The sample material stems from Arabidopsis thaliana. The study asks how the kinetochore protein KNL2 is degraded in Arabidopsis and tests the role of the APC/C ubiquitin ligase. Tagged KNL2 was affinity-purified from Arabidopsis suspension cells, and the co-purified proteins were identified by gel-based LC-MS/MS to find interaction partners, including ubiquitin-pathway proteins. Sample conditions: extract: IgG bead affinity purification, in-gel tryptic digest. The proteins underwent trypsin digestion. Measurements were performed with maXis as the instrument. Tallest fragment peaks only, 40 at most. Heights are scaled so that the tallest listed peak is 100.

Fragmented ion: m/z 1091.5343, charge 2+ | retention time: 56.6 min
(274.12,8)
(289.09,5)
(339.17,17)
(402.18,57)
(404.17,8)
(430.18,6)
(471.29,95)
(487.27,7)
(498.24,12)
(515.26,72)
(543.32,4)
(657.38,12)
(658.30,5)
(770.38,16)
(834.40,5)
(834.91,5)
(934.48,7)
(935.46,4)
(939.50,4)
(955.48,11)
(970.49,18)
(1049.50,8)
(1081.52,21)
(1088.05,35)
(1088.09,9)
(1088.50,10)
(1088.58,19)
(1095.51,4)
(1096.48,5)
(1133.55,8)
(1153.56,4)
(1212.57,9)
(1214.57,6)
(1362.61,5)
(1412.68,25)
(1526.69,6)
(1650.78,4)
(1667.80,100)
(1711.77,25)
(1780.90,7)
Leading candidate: IC[Carbamidomethyl]QLPSASIYDNYWPVQK (confidence 0.99)
Modified residues: carbamidomethylation on C2
Order not shown by the fragments: I1-C2, P5-A7, S8-I9, P15-K18
What each peak is:
ion	m/z
b2	274.12
internal-C[Carbamidomethyl]Q	289.09
b3	402.18
y4	471.29
a4	487.27
b4-17	498.24
b4	515.26
y5	657.38
b7	770.38
y14^2	834.40
y7	934.48
b9	970.49
y8	1049.50
b10	1133.55
y9	1212.57
b12	1362.61
y11	1412.68
y14-17	1650.78
y14	1667.80
b14	1711.77
y15	1780.90